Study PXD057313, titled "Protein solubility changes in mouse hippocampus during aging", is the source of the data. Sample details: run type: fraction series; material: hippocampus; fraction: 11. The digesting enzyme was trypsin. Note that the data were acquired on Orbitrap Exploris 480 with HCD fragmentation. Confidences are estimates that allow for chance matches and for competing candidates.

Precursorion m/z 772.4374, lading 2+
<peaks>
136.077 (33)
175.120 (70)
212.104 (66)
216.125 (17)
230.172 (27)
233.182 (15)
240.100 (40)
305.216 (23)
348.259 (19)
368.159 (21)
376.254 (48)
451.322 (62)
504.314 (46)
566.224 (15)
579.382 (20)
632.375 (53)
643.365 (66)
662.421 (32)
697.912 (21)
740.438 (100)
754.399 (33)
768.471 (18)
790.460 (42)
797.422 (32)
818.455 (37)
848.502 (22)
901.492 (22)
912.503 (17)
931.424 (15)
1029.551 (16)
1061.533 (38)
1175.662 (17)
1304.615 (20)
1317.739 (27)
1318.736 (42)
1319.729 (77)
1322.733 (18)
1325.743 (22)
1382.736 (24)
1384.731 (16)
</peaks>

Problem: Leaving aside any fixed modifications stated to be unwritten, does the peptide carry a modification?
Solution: Yes. Present: a TMTpro tag on the N-terminus, oxidation on M5 and a TMTpro tag on K7.

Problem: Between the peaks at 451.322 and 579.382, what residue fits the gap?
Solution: It works out to 128.060, which fits glutamine (Q) (residue mass 128.059).

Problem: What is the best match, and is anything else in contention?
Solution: [TMTpro]-AQQWM[Oxidation]QK[TMTpro], 99%

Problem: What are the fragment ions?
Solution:
451.322,y1
579.382,y2
912.503,y4
376.254,b1
504.314,b2
632.375,b3
818.455,b4
662.421,y3-CH4SO
848.502,y4-CH4SO
901.492,b5-CH4SO
1029.551,b6-CH4SO
348.259,a1
790.460,a4
740.438,precursor-CH4SO++
305.216,intact tag

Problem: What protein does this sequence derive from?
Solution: Spectrin beta chain (Sptbn4, Q8VIE5), residues 1290 to 1296.

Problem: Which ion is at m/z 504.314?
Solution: Assignment for m/z 504.314: b2, i.e. the first 2 residues (AQ), charge 1+.